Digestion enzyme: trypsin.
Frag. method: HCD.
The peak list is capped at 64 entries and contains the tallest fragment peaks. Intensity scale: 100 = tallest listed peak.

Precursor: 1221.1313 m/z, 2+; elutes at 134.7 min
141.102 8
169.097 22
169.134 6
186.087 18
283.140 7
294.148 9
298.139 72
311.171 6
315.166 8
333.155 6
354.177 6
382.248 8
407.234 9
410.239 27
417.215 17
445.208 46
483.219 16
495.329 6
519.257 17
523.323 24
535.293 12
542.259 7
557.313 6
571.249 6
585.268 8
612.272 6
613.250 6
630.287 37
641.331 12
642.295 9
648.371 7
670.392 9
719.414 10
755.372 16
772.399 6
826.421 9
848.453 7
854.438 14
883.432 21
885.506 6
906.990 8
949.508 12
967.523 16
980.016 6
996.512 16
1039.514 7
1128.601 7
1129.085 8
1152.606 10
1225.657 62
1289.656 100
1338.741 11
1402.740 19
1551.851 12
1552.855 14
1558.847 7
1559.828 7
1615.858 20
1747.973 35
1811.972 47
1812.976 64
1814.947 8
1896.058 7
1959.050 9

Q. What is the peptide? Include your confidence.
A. GQPAEFPVGGVIPGWTEALQLM[+15.9949]K
Assignment confidence: confident

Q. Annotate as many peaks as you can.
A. 186.087 [b_2], 283.140 [b_3], 294.148 [y_2], 298.139 [int. PAE], 311.171 [int. PVGG], 354.177 [b_4], 407.234 [y_3], 410.239 [int. PVGGV], 445.208 [int. PAEF], 483.219 [b_5], 523.323 [int. PVGGVI], 535.293 [y_4], 542.259 [int. PAEFP], 571.249 [int. PGWTE], 612.272 [b_6-H2O], 630.287 [b_6], 641.331 [int. PAEFPV], 648.371 [y_5], 719.414 [y_6], 826.421 [b_8], 848.453 [y_7], 883.432 [b_9], 885.506 [y_8-CH4SO], 949.508 [y_8], 980.016 [y_18²⁺], 1039.514 [b_11], 1128.601 [y_21²⁺], 1152.606 [b_12], 1225.657 [y_11-CH4SO], 1289.656 [y_11], 1338.741 [y_12-CH4SO], 1402.740 [y_12], 1551.851 [y_15-CH4SO], 1552.855 [y_15-CH4SO iso1], 1558.847 [y_14], 1615.858 [y_15], 1747.973 [y_17-CH4SO], 1811.972 [y_17], 1812.976 [y_17 iso1], 1959.050 [y_18]

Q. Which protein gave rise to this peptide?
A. Peptidyl-prolyl cis-trans isomerase (AZI85_14125, A0A150WV93, Bdellovibrio bacteriovorus), residues 162 to 184 (other genes whose proteins hold it: 2).

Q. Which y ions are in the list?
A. y2, y3, y4, y5, y6, y7, y8, y11, y12, y14, y15, y17, y18 and y21.

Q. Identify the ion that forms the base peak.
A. At m/z 1289.656: y_11, corresponding to the last 11 residues (PGWTEALQLMK), charge 1+.

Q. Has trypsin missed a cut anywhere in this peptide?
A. No missed cleavages.